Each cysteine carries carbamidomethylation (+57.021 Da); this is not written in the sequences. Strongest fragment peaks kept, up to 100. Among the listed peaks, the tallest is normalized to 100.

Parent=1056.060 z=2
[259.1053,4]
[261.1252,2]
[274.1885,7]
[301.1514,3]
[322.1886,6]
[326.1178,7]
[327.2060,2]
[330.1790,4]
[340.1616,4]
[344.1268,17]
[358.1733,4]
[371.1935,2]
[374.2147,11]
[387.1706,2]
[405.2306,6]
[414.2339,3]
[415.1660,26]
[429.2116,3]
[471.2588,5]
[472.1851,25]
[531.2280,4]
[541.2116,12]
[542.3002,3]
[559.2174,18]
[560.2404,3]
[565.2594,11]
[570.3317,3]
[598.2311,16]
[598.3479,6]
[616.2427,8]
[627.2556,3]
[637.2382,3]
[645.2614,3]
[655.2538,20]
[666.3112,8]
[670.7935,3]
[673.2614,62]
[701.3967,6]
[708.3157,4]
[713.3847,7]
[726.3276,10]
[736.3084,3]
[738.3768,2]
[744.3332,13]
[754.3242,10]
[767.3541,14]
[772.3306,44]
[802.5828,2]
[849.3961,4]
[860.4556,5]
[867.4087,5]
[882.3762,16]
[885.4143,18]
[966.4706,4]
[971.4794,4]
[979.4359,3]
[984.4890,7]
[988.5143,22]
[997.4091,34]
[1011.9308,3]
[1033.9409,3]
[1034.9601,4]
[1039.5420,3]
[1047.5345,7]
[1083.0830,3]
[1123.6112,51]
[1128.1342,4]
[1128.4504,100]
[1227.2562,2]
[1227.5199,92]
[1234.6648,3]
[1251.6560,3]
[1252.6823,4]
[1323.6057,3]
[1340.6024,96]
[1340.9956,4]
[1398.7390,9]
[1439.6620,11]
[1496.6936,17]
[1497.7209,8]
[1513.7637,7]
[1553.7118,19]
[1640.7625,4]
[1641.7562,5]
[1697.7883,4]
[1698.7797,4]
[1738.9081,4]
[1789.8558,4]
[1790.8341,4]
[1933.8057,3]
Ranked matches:
  KVQELDFQPPLDIVDGAAR [90%]
Modified residues: none; Matched intensity: 13%
Fragment assignments: y4 at 374.2147; b5 at 598.3479; y7 at 701.3967; b6 at 713.3847; b7 at 860.4556; b8-17 at 971.4794; b8 at 988.5143; p-17^2 at 1047.5345; y11 at 1123.6112; y12 at 1251.6560; y13 at 1398.7390; y14 at 1513.7637

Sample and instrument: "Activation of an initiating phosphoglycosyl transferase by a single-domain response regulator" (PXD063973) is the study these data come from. The sample comes from Myxococcus xanthus DK 1622. Recorded for this sample: strain: DK1622 background; material: cells. Enzyme used for proteolysis: trypsin. Instrument: Orbitrap Exploris 480, HCD.